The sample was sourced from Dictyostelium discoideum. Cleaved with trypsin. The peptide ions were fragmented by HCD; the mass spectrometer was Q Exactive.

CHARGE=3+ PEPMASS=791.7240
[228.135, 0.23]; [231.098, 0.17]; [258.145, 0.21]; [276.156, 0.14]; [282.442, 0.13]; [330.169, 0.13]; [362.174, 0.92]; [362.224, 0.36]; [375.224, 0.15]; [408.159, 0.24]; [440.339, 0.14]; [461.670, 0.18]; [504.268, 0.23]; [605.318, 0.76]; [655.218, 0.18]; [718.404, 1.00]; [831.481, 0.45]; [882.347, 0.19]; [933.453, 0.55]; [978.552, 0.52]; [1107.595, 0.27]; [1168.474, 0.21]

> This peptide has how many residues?
Number of residues: 20.

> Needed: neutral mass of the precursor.
M = (m/z − 1.00728) × 3 = 2372.150 Da.

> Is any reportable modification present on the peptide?
Yes, the following: oxidation on M5 and carbamidomethylation on C6.

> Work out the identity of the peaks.
276.16,y2+
375.22,y3+
504.27,y4+
605.32,y5+
718.40,y6+
831.48,y7+
978.55,y8+
1107.60,y9+
228.14,b2+
882.35,b7+
258.15,y2-H2O+
231.10,internal-TE
330.17,internal-TVE
408.16,internal-PYM(ox)

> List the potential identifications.
* INPYM(ox)C(cam)SPSTVEFILTEVEK [0.99]

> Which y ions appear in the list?
y2, y3, y4, y5, y6, y7, y8 and y9.

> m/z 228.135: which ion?
It is b2+ at m/z 228.135: the first 2 residues (IN), charge 1+.

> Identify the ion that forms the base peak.
The peak at m/z 718.404 belongs to y6+, i.e. the last 6 residues (LTEVEK), charge 1+.

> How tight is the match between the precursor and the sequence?
From the calculated m/z, 791.7166, an error of +9.3 ppm follows.